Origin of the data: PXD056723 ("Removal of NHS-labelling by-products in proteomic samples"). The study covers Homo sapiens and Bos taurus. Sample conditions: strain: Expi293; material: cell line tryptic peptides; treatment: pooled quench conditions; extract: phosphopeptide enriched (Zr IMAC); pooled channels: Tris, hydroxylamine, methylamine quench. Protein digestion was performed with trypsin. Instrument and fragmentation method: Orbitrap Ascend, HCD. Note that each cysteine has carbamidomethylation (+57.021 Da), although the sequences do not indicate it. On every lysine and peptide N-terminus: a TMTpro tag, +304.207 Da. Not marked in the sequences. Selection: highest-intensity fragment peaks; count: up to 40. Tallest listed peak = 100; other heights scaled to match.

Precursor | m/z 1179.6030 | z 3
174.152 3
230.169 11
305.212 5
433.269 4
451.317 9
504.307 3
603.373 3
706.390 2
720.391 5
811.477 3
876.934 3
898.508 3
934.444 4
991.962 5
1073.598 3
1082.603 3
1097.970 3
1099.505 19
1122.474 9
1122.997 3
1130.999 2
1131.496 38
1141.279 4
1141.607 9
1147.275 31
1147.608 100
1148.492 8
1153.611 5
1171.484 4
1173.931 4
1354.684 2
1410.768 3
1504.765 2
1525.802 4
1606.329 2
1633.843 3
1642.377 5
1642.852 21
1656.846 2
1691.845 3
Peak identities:
ion	m/z
y1	451.317
whole tag	305.212
parent-NH3³⁺	1173.931
b1	433.269
y5	811.477
y6	898.508
b2	504.307
b3	603.373
Match: QAVEMKNDKS[+79.9663]EEEQSSSSVK
ID confidence: 85%
Mods: phosphorylation on S10 | Formula: C121[13C]28H251N30[15N]8O54PS | Theoretical neutral mass: 3535.8223 Da | Bonds covered: 6 of 19 | Protein: Heterogeneous nuclear ribonucleoproteins C1/C2 (HNRNPC, P07910) | Protein positions: 224-243